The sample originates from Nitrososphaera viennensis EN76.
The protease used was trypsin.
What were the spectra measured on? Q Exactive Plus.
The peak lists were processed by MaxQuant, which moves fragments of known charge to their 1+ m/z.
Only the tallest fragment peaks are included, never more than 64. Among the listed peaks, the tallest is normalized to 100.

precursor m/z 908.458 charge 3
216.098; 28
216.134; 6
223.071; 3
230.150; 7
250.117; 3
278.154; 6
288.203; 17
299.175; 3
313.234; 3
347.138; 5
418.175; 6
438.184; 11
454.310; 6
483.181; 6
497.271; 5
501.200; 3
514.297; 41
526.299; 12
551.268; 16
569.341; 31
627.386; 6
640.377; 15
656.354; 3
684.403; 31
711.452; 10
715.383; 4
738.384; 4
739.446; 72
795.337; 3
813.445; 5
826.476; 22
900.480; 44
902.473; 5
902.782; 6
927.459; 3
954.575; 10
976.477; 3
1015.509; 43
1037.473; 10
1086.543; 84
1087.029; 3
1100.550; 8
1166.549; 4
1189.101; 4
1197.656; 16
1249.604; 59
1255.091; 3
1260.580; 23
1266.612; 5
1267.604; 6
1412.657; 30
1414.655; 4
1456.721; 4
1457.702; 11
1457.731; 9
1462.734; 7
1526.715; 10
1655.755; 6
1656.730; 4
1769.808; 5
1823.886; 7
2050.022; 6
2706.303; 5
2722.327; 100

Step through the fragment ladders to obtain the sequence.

A precursor at m/z 908.458 with charge 3+ means a neutral mass of 2722.352 Da.

y series, C-terminal residue first, counted from water plus a proton (19.018):
y2 288.203: +269.185 = perhaps L/I + R (order unknown)
y4 514.297: +226.094 = perhaps E + P (order unknown)
y5 627.386: +113.089 = L/I
y6 684.403: +57.017 = G
y7 813.445: +129.042 = E
y8 900.480: +87.035 = S
y9 1015.509: +115.029 = D
y10 1086.543: +71.034 = A
y11 1249.604: +163.061 = Y
y12 1412.657: +163.053 = Y
y13 1526.715: +114.058 = N
y14 1655.755: +129.040 = E
y15 1769.808: +114.053 = N
The last y ion falls 953.55 short of MH+, which corresponds to a gap, not read here

Reading the b ions from the N-terminus, with a proton (1.007) as the start:
b ion 454.310: +453.303 = a gap, not read here
b ion 569.341: +115.031 = D
b ion 640.377: +71.036 = A
b ion 739.446: +99.069 = V
b ion 826.476: +87.030 = S
b ion 954.575: +128.099 = K
b ion 1197.656: +243.081 = perhaps D + Q, or E + N, or G + W (order unknown)
b ion 1823.886: +626.230 = a gap, not read here

What the steps support is [453.303]DAVSKNENYYADSEGL[226.094][269.185]; they leave the rest open. Any L could be I.

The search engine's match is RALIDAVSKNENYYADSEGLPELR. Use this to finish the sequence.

453.303: RALI, 453.306 by calculation
226.094: PE, 226.095 by calculation
269.185: LR, 269.185 by calculation
Calculated mass 2722.356 Da; observed 2722.352 Da.

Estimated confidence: 0.99
Ion assignments:
* 288.203 = y2
* 514.297 = y4
* 627.386 = y5
* 684.403 = y6
* 813.445 = y7
* 900.480 = y8
* 1015.509 = y9
* 1086.543 = y10
* 1249.604 = y11
* 1412.657 = y12
* 1526.715 = y13
* 1655.755 = y14
* 1769.808 = y15
* 454.310 = b4
* 569.341 = b5
* 640.377 = b6
* 739.446 = b7
* 826.476 = b8
* 954.575 = b9
* 1197.656 = b11
* 656.354 = b12^2
* 1823.886 = b16
* 497.271 = y4-17
* 526.299 = b10-17^2
* 1457.731 = b13-17
* 1266.612 = b23-17^2
* 313.234 = a3
* 711.452 = a7
* 902.782 = precursor-17^3
* 216.134 = int SK